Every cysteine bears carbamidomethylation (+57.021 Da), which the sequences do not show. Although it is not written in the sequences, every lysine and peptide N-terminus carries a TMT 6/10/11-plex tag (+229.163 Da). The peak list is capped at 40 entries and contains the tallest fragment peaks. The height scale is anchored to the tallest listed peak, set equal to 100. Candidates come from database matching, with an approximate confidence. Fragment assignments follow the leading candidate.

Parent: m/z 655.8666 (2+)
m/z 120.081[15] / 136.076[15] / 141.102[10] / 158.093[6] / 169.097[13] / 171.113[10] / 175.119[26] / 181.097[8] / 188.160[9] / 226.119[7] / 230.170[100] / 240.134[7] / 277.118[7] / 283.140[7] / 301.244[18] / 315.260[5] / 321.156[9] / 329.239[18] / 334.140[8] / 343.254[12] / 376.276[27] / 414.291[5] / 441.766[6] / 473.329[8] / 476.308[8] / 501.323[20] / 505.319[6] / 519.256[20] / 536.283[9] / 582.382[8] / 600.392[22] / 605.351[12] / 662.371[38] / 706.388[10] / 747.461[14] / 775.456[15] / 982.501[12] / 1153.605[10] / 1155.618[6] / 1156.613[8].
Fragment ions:
120.081: immonium F
136.076: immonium Y
158.093: y1-NH3
171.113: int GI
175.119: y1
230.170: intact tag
277.118: int FE
301.244: a1
321.156: y2-NH3
329.239: b1
334.140: int FEG
476.308: b2
519.256: y4-NH3
536.283: y4
605.351: b3
662.371: b4
706.388: y6
747.461: a5
775.456: b5
982.501: y8
Peptide candidates:
  VFEGIPTYR - 99%
Modifications: only the fixed ones
Molecular formula: C59[13C]4H96N13[15N]O16
Calculated monoisotopic mass: 1309.7233 Da
Precursor mass error: -3.6 ppm
Explained intensity: 65%
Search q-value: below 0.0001
Protein: Scavenger receptor class B member 1 (Scarb1, Q61009)
Organism: Mus musculus
Stretches of unproven order: P6-Y8

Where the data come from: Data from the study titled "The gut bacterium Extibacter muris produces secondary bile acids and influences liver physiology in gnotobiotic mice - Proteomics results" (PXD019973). The sample originates from Mus musculus. The proteins had been digested by trypsin. Source instrument: Q Exactive HF.